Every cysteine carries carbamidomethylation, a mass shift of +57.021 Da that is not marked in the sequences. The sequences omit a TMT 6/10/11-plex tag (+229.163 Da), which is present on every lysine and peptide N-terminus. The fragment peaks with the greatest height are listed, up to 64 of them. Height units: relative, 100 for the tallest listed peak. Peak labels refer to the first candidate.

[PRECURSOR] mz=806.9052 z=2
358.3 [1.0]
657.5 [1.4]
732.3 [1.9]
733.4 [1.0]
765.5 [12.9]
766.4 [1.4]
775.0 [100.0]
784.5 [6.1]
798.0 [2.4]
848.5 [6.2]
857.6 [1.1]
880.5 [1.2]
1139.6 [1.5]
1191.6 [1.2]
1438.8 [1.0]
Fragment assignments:
765.5  y(5)
848.5  b(5)
798.0  p-H2O++
1139.6  b(7)
766.4  y(5) M+1
880.5  y(6)
358.3  b(1)
1438.8  b(9)
Peptide: QM(+15.99)VEDYQWLR
Confidence in the match: strong
Modifications: oxidation on M2; Molecular formula: C69[13C]4H110N17[15N]O21S; Mass error: +2.5 ppm; Intensity explained: 20%; Bonds covered: 5 of 9; Source protein: Protein-tyrosine kinase 2-beta (PTK2B, Q14289); Residues whose order the peaks leave open: M2-E4, Y6-Q7, W8-L9

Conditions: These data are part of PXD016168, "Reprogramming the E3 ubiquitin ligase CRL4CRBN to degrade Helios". The sample was prepared from Homo sapiens. Recorded for this sample: run type: fraction series; strain: Jurkat; material: cells; health: T-cell acute lymphoblastic leukemia cell line; time: 4 hours; tmt channels: vehicle (DMSO) x3, ALV1 1 µM, ALV2 1 µM; fraction: 8. Enzyme used for proteolysis: trypsin. Fragmentation: CID; instrument: Orbitrap Fusion Lumos. Fragment masses are of low resolution, good to about 0.5 m/z.